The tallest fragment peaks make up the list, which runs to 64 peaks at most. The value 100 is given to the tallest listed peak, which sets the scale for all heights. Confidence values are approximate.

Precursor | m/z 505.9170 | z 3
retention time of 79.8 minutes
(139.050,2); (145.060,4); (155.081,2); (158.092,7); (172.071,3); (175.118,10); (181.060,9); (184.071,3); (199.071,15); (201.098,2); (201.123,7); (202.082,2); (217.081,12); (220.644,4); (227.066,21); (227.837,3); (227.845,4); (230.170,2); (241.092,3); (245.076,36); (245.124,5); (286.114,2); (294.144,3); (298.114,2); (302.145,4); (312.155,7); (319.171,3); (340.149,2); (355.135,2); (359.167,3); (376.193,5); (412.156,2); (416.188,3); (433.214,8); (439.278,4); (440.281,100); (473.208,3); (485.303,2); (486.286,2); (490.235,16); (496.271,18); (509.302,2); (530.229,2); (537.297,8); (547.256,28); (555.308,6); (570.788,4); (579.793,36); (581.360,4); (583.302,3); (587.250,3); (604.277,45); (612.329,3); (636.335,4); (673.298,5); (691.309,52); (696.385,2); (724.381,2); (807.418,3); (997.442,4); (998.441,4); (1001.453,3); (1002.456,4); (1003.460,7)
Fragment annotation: 691.31 (y9) | 604.28 (y8) | 547.26 (y7) | 490.24 (y6) | 175.12 (y1) | 433.21 (y5) | 158.09 (y1-NH3) | 673.30 (y9-H2O) | 376.19 (y4) | 245.12 (y2-NH3) | 302.15 (y3-NH3) | 587.25 (y8-NH3) | 416.19 (y5-NH3) | 807.42 (b4-H2O) | 184.07 (internal SGG-H2O) | 172.07 (internal GGG) | 473.21 (y6-NH3) | 359.17 (y4-NH3) | 319.17 (y3) | 530.23 (y7-NH3) | 202.08 (internal SGG)
Best candidate: (tmtpro)-EDIYSGGGGGGSR (0.99)
Monoisotopic mass: 1514.7286 Da; Mass error: +0.4 ppm; Matched intensity: 37%; Backbone bonds with an ion: 8 of 12; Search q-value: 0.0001; Protein's organism: Homo sapiens; Order taken from the database: E1-Y4, G11-S12

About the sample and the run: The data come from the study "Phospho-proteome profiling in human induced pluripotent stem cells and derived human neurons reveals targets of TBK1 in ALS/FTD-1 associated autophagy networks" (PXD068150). The origin of the sample is Homo sapiens. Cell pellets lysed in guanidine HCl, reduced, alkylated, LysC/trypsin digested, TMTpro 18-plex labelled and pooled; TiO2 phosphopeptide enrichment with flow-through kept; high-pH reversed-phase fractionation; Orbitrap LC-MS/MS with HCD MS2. Recorded for this sample: method: TMTpro 18-plex, Orbitrap HCD MS2. The proteins underwent trypsin digestion. Fragmentation was carried out by HCD.